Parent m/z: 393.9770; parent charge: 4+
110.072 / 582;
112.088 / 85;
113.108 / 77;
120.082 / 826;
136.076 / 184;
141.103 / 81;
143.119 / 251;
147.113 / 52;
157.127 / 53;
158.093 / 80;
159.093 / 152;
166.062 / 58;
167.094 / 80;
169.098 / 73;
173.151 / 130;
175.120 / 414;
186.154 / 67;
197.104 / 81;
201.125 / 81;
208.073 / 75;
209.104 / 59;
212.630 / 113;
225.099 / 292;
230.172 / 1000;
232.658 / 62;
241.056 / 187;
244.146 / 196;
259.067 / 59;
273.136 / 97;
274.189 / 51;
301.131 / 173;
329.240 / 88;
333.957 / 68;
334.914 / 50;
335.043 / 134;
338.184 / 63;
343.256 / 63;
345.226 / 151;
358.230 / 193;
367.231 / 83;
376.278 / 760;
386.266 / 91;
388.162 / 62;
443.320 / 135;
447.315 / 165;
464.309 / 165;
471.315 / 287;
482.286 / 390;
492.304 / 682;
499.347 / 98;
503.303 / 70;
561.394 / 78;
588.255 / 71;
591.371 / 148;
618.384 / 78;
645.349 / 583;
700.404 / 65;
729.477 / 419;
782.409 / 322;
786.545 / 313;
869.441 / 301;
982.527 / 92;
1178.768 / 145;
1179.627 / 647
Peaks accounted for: {"y1 +R": 175.120, "y2 +V": 274.189, "y3 +A": 345.226, "y4 +H": 482.286, "y5 +Y": 645.349, "y6 +H": 782.409, "y7 +S": 869.441, "y8 +L": 982.527, "b2 +[TMT6plex]-YV": 492.304, "b3 +V": 591.371, "y1-NH3": 158.093, "a2": 464.309, "internal LSH": 338.184, "internal SHY": 388.162, "immonium H": 110.072, "immonium R-NH3": 112.088, "immonium Y": 136.076, "tag ion": 230.172}
Candidate sequences:
1) [TMT6plex]-YVVLSHYHAVR [99%]
Mods: a TMT 6/10/11-plex tag on the N-terminus
Molecular formula: C71[13C]4H114N19[15N]O17
Cleavages seen: 9 of 10
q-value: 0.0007
Order not fixed by the main ion series: Y1-V2

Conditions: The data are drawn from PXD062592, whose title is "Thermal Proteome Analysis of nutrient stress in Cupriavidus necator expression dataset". organism=Cupriavidus necator H16. Conditions of this sample: strain: H16; material: cells. Digested with trypsin. The instrument was Q Exactive. Processing: isotope clusters collapsed and converted to charge 1; other peaks left as measured.